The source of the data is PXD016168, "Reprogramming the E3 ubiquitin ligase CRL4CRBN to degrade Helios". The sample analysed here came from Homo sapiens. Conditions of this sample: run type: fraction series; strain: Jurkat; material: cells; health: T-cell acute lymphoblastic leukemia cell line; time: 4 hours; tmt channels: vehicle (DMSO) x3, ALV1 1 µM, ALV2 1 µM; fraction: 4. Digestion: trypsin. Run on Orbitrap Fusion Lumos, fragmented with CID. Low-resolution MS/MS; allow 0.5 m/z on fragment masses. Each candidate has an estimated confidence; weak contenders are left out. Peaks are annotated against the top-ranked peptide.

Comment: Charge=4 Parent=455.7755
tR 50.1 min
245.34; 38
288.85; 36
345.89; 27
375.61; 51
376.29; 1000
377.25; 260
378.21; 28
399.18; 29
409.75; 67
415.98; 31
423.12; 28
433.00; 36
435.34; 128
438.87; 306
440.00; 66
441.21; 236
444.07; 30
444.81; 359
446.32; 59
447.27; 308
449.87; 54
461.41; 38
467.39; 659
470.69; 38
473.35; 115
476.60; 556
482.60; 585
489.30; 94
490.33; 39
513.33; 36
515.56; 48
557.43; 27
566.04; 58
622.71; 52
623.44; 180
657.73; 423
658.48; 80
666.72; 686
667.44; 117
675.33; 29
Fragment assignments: 376.29 y1 +K[+229.1629]; 489.30 y2 +I; 447.27 y10^3; 515.56 b7^2; 666.72 b10^2 +TNS; 444.81 b10^3; 482.60 b11^3 +I; 377.25 y1 iso1; 490.33 y2 iso1
Best match: [+229.1629]-HDAHLLITNSIK[+229.1629] (fairly confident, 90%)
Modified residues: a TMT 6/10/11-plex tag on the N-terminus and a TMT 6/10/11-plex tag on K12
Explained intensity: 48%
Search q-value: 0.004
Protein's organism: Homo sapiens
Precursor neutral mass: 1819.073 Da